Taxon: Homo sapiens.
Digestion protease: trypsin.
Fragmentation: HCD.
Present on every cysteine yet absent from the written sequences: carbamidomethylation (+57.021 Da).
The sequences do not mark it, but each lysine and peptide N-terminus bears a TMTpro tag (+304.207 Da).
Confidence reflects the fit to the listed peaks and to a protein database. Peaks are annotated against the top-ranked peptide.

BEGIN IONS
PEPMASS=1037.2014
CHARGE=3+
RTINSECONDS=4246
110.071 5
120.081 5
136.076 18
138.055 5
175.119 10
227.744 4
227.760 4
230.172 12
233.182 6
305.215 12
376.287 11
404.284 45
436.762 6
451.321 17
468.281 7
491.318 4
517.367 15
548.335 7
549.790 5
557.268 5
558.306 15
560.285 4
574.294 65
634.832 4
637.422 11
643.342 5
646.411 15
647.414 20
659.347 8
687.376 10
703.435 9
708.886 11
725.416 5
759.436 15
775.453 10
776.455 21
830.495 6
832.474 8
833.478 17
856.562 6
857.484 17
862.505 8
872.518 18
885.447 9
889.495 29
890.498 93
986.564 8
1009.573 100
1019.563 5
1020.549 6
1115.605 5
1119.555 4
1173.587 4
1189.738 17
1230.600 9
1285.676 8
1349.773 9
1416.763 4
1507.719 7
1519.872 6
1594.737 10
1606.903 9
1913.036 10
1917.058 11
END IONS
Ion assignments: 175.12 [y_1], 574.29 [y_6], 687.38 [y_7], 857.48 [y_9], 1173.59 [y_13], 1230.60 [y_14], 1507.72 [y_17], 1594.74 [y_18], 1119.56 [y_24^2], 404.28 [b_1], 491.32 [b_2], 548.34 [b_3], 759.44 [b_5], 872.52 [b_6], 986.56 [b_7], 1115.61 [b_8], 1416.76 [b_11], 557.27 [y_6-NH3], 549.79 [y_12-H2O^2], 1285.68 [b_10-H2O], 376.29 [a_1], 136.08 [immonium Y], 305.22 [tag ion]
Proposed sequence: VSGPNLNETSIVSGGYGGSGDGLIPTGSGR
Estimated confidence: confident, 99%
Modifications: only the fixed ones | Bond coverage: 16 of 29 | Source protein: Arfaptin-2 (ARFIP2, P53365) | Protein positions: 40-69 | Taxon: Homo sapiens | Measured neutral mass: 3108.582 Da